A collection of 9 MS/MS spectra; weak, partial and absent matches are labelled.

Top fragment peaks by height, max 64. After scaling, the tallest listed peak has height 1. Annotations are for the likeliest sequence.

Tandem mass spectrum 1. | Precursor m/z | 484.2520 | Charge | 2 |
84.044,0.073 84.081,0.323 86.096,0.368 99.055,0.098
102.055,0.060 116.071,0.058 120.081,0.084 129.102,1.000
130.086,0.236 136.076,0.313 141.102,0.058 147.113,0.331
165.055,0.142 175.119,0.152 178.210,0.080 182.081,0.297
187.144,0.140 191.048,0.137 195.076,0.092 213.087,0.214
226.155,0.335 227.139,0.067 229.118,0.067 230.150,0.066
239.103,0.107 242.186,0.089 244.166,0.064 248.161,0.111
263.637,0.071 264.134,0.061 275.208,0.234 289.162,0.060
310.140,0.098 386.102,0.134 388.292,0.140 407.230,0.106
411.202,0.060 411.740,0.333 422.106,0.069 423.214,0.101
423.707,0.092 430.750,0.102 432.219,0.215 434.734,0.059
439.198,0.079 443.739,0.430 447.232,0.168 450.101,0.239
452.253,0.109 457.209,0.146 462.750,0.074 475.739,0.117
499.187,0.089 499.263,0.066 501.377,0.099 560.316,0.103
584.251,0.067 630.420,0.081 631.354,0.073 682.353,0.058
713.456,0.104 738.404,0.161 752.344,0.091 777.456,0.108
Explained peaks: {"immonium E-H2O": 84.044, "immonium K-NH3": 84.081, "immonium L/I": 86.096, "immonium E": 102.055, "y1-H2O": 129.102, "y1-NH3": 130.086, "y1": 147.113, "y2": 275.208, "y3": 388.292, "y4": 501.377, "y5": 630.420, "y6-CH4SO": 713.456, "y6": 777.456}
Rank 1: (+42.01)-M(+15.99)M(+15.99)EILKK at M+1
How sure: 0.90
Not ruled out: none in contention

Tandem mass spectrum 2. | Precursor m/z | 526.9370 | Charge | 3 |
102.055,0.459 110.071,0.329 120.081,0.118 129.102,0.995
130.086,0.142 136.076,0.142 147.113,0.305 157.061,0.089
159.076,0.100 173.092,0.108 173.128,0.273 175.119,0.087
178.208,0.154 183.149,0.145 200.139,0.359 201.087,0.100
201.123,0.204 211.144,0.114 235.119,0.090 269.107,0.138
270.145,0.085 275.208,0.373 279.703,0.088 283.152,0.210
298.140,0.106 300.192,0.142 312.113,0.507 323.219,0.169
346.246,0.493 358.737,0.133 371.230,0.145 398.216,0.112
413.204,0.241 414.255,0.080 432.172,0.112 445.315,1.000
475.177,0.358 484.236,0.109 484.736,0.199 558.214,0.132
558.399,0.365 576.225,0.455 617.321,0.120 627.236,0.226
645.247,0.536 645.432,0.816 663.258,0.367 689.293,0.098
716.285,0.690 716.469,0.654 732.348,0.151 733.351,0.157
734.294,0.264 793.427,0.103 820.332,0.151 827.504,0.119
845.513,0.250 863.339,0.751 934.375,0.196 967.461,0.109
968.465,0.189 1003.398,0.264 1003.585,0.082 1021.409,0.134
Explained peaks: {"immonium E": 102.055, "immonium H": 110.071, "y1-H2O": 129.102, "y1-NH3": 130.086, "immonium Y": 136.076, "y1": 147.113, "y2": 275.208, "y5++": 279.703, "internal-SIV": 300.192, "y6++": 323.219, "y3": 346.246, "y7++": 358.737, "internal-ASIV": 371.230, "y8-H2O++": 414.255, "y4": 445.315, "y5": 558.399, "y6": 645.432, "y7": 716.469, "y8-H2O": 827.504, "y8": 845.513, "y10": 1003.585}
Rank 1: (+42.01)-MHYTSAEASIVAKK at M+1
How sure: 0.99
Not ruled out: none in contention

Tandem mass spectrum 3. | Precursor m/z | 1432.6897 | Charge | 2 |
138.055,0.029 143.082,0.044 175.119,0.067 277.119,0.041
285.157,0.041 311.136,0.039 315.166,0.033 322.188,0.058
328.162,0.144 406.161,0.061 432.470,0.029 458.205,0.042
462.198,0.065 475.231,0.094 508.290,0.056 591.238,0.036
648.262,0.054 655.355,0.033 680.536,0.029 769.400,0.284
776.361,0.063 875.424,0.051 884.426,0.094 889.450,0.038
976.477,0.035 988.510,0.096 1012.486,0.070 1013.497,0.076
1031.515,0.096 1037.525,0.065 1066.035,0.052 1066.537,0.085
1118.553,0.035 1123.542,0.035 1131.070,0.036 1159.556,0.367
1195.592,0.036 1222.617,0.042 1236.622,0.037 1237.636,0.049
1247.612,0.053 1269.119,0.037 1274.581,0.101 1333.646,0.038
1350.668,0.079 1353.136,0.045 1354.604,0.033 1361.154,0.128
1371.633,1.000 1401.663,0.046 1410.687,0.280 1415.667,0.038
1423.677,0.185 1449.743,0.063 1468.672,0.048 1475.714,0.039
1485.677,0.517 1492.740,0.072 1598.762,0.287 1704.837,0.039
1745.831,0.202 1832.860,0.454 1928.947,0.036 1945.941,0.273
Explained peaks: {"y1": 175.119, "internal-Q(+0.98)F": 277.119, "internal-EGK": 315.166, "y2": 322.188, "internal-Q(+0.98)FE": 406.161, "y4": 508.290, "y5": 655.355, "y6": 769.400, "y7": 884.426, "y8": 1012.486, "b9-H2O": 1013.497, "b9": 1031.515, "y17++": 1037.525, "y18++": 1066.035, "y18++ 13C": 1066.537, "y9": 1159.556, "y10": 1274.581, "y23-NH3++": 1353.136, "y11-NH3": 1354.604, "y11": 1371.633, "precursor-NH3++": 1423.677, "b13-NH3": 1475.714, "y12": 1485.677, "b13": 1492.740, "y13": 1598.762, "y14": 1745.831, "y15": 1832.860, "y16": 1945.941}
Rank 1: (+42.01)-VGQ(+0.98)FEEGKLSFLNPDFQDNFSVFR at M+1
How sure: 0.90
Not ruled out: none in contention

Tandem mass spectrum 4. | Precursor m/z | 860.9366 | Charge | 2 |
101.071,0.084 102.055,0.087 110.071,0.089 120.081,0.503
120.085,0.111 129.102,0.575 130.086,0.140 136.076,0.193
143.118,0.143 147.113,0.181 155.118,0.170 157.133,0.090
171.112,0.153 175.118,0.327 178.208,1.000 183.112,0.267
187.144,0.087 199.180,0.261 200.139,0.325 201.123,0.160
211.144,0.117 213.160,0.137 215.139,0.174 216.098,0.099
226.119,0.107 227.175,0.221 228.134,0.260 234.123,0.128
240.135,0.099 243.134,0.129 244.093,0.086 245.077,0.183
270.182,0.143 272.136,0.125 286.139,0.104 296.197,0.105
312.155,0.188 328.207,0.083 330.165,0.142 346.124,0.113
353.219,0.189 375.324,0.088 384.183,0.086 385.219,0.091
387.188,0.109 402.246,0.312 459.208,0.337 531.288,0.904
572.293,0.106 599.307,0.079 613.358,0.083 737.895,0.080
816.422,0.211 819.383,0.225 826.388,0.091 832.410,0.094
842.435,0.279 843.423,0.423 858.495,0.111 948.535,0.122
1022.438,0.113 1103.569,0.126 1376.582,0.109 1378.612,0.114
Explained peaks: -
Rank 1: unassigned

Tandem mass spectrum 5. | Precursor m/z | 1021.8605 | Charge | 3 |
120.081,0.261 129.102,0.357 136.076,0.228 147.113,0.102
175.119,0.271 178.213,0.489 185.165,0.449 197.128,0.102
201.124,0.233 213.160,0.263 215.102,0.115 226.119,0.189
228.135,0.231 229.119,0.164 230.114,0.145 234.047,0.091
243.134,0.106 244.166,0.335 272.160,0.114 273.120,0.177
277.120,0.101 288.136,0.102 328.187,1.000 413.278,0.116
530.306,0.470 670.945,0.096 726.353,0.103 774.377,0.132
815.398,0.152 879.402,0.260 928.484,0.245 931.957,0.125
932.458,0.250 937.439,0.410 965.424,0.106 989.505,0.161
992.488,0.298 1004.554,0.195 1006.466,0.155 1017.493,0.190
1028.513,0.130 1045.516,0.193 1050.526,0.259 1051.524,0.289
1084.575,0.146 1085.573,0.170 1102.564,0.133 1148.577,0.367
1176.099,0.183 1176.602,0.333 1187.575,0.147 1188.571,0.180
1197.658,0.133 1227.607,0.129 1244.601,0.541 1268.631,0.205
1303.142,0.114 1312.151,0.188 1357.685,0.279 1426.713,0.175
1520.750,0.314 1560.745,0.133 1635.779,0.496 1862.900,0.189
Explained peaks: {"immonium F": 120.081, "immonium Y": 136.076, "y1": 175.119, "a2": 185.165, "internal-IS": 201.124, "b2": 213.160, "internal-LN": 228.135, "internal-ID": 229.119, "internal-SGQ": 273.120, "b3": 328.187, "y4": 530.306, "y6": 774.377, "y15++": 931.957, "y15++ 13C": 932.458, "y7": 937.439, "y8": 1050.526, "y8 13C": 1051.524, "y18++": 1102.564, "y19++": 1176.099, "y19++ 13C": 1176.602, "y9": 1187.575, "y9 13C": 1188.571, "y10": 1244.601, "y21++": 1268.631, "y22-H2O++": 1303.142, "y22++": 1312.151, "y11": 1357.685, "y12": 1520.750, "y13": 1635.779, "y15": 1862.900}
Rank 1: VIDISGQFLN(+0.98)LNIDYLGHIYEDQNIR
How sure: 0.60
Not ruled out: VIDISGQFLNLNIDYLGHIYEDQNIR at M+1 0.20; VIDISGQFLNLN(+0.98)IDYLGHIYEDQNIR 0.05

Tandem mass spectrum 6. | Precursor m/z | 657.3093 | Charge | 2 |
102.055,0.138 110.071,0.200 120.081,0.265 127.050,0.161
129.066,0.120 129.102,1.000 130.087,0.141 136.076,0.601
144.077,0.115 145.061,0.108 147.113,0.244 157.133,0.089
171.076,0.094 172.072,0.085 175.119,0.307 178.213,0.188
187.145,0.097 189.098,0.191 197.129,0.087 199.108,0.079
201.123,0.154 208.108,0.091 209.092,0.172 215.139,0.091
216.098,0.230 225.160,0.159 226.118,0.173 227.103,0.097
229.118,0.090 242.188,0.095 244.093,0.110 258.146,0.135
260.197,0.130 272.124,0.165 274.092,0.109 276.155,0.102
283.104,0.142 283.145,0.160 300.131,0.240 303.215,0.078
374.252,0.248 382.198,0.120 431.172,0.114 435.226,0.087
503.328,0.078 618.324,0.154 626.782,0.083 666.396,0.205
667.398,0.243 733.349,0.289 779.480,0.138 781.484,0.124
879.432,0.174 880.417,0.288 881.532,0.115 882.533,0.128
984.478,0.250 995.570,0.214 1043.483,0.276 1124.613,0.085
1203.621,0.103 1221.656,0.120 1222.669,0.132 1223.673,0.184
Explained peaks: {"immonium E": 102.055, "immonium F": 120.081, "y1-H2O": 129.102, "y1-NH3": 130.087, "immonium Y": 136.076, "y1": 147.113, "y2": 303.215, "y3": 374.252, "y5": 618.324, "y6": 733.349, "y7": 880.417, "y8": 1043.483}
Rank 1: (+42.01)-DIYFN(+0.98)EDARK
How sure: 0.90
Not ruled out: none in contention

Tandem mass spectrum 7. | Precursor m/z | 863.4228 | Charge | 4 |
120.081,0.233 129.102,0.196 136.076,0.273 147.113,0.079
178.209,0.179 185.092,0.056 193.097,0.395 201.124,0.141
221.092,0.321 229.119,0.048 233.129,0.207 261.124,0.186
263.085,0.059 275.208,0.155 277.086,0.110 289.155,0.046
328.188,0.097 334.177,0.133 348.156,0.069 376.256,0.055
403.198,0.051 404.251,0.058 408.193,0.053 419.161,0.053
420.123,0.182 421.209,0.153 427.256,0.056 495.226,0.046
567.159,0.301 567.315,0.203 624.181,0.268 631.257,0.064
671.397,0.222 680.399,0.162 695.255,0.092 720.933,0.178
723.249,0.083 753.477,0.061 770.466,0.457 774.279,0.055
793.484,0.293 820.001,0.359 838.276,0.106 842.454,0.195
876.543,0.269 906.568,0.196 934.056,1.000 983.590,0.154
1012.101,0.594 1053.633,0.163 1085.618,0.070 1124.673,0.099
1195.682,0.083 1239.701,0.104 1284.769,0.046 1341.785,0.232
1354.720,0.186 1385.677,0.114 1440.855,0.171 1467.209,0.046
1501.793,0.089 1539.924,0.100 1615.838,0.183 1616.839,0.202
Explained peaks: {"immonium F": 120.081, "y1-H2O": 129.102, "immonium Y": 136.076, "y1": 147.113, "a2": 193.097, "b2": 221.092, "y2": 275.208, "b3": 334.177, "internal-SPY": 348.156, "b4-H2O": 403.198, "y3": 404.251, "internal-PYF": 408.193, "b4": 421.209, "internal-SPYF": 495.226, "y4": 567.315, "y5": 680.399, "y6": 793.484, "y7": 906.568, "y8": 1053.633, "y9": 1124.673, "y10": 1239.701, "y11": 1354.720, "y12": 1501.793, "y13": 1615.838, "y13 13C": 1616.839}
Rank 1: GYLSPYFSTNKENM(+15.99)SVNFDDAFILIYEKK at M+1
How sure: 0.70
Not ruled out: GYLSPYFSTNKEN(+0.98)M(+15.99)SVNFDDAFILIYEKK 0.05; GYLSPYFSTN(+0.98)KENM(+15.99)SVNFDDAFILIYEKK 0.05

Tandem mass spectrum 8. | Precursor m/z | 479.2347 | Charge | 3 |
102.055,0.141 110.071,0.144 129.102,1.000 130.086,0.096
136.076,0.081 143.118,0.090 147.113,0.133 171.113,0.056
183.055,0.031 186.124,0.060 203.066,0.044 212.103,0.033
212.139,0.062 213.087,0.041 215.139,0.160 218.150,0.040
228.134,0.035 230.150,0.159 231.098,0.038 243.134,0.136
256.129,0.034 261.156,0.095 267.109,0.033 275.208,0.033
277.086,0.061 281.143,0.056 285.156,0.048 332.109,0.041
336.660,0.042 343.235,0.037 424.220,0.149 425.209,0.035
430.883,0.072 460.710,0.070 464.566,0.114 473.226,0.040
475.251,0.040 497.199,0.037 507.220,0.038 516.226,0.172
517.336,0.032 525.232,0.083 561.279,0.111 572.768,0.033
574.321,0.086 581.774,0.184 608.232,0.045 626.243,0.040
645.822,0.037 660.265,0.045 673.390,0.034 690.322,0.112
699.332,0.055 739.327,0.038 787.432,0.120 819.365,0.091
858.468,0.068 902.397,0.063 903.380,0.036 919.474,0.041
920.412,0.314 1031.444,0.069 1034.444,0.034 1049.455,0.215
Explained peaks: {"immonium E": 102.055, "immonium H": 110.071, "y1-H2O": 129.102, "y1-NH3": 130.086, "immonium Y": 136.076, "y1": 147.113, "internal-ET-H2O": 213.087, "internal-IE-CO": 215.139, "internal-ET": 231.098, "internal-IE": 243.134, "y2": 261.156, "internal-EH": 267.109, "y4++": 281.143, "y5-H2O++": 336.660, "y3": 424.220, "y10+++": 430.883, "y7++": 460.710, "internal-IETE": 473.226, "internal-TEEH": 497.199, "y8-H2O++": 516.226, "y8++": 525.232, "y4": 561.279, "y9-H2O++": 572.768, "y9++": 581.774, "y10++": 645.822, "y5": 690.322, "y6": 819.365, "y7-H2O": 902.397, "y7-NH3": 903.380, "y7": 920.412, "y8-H2O": 1031.444, "y8": 1049.455}
Rank 1: (+42.01)-TKIETEEHYNK at M+2
How sure: 0.99
Not ruled out: none in contention

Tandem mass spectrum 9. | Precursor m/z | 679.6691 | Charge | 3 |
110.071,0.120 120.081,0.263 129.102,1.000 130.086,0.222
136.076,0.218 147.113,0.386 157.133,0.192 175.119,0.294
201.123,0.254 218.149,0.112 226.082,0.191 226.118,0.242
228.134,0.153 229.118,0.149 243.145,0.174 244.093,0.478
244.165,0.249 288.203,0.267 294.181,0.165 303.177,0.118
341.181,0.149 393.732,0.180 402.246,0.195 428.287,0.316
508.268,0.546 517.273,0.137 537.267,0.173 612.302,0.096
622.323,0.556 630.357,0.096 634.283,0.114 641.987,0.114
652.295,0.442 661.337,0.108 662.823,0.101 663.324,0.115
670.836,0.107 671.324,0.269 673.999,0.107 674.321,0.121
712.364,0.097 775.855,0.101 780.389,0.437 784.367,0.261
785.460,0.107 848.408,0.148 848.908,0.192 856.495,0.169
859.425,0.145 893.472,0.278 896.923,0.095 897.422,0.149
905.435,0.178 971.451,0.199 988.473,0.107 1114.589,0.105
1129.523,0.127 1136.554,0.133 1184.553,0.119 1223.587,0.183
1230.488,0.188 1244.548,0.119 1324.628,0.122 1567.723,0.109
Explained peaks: {"immonium F": 120.081, "y1-H2O": 129.102, "y1-NH3": 130.086, "y1": 147.113, "y2": 294.181, "b3": 341.181, "y4": 537.267, "y10++": 612.302, "y5-H2O": 634.283, "y5": 652.295, "y11++": 662.823, "y11++ 13C": 663.324, "b6": 712.364, "y13-NH3++": 775.855, "y6": 780.389, "y13++": 784.367, "y14++": 848.408, "y14++ 13C": 848.908, "y7": 893.472, "y15-NH3++": 896.923, "y15-NH3++ 13C": 897.422, "y15++": 905.435, "y9": 1136.554, "y10": 1223.587, "y11": 1324.628, "y13": 1567.723}
Rank 1: (+42.01)-AINKNETSNELKDENFK at M+1
How sure: 0.99
Not ruled out: none in contention

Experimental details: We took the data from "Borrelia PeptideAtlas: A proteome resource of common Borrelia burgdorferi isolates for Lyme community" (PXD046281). Sample species: Borreliella burgdorferi.